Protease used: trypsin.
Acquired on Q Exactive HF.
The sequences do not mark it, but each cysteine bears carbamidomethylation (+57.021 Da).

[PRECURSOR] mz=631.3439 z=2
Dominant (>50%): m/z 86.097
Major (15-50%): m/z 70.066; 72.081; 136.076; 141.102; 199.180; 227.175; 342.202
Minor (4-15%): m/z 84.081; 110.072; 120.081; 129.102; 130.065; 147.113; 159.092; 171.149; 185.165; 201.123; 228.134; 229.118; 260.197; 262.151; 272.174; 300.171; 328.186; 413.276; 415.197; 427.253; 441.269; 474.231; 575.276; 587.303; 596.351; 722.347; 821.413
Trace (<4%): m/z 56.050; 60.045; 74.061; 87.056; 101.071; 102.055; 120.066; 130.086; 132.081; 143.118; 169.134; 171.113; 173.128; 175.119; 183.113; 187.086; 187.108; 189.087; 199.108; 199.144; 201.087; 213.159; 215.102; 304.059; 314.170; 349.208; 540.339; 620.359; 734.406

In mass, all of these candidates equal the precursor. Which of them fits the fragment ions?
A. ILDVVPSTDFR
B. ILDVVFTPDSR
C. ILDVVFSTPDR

B.

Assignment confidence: 99%
What each peak is: 175.12 [y1]; 262.15 [y2]; 474.23 [y4]; 575.28 [y5]; 722.35 [y6]; 821.41 [y7]; 227.18 [b2]; 342.20 [b3]; 441.27 [b4]; 540.34 [b5]; 199.18 [a2]; 413.28 [a4]; 171.11 [TP-CO internal]; 171.15 [VV-CO internal]; 187.11 [DV-CO internal]; 199.11 [TP internal]; 199.14 [VV internal]; 201.12 [LD-CO internal]; 215.10 [DV internal]; 229.12 [LD internal]; 314.17 [DVV internal]; 328.19 [LDV internal]; 427.25 [LDVV internal]; 60.05 [S immonium]; 70.07 [P immonium]; 72.08 [V immonium]; 74.06 [T immonium]; 86.10 [L/I immonium]; 120.08 [F immonium]
Looks chimeric with: LWDLNTGLTTK, charge 2, m/z 631.34; its peaks: 147.11 [y1]; 300.17 [b2]; 349.21 [y3]; 415.20 [b3]; 620.36 [y6]; 734.41 [y7]